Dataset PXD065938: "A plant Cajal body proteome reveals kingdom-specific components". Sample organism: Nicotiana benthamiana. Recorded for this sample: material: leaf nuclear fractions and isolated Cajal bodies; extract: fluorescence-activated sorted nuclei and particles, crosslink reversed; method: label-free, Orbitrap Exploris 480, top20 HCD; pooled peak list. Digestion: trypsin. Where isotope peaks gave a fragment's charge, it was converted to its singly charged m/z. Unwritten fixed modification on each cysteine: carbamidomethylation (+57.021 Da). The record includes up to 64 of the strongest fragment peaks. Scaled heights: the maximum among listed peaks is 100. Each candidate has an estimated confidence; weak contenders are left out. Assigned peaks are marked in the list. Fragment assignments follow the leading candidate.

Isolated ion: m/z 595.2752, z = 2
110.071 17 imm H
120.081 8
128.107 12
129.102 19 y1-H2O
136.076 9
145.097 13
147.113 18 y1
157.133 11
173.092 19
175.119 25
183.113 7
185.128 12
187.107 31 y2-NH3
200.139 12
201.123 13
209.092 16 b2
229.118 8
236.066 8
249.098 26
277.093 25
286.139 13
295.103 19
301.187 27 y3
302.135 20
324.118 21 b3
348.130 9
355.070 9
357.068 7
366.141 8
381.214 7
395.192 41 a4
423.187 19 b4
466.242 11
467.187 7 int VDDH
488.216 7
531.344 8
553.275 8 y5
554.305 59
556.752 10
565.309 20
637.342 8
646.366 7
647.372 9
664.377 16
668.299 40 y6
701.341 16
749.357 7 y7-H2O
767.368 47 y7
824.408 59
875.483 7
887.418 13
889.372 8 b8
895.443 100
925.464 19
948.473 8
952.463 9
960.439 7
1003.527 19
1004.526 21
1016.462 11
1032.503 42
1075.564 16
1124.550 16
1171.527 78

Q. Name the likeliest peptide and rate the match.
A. (-17.03)-QPDVVDDHPGK (0.99)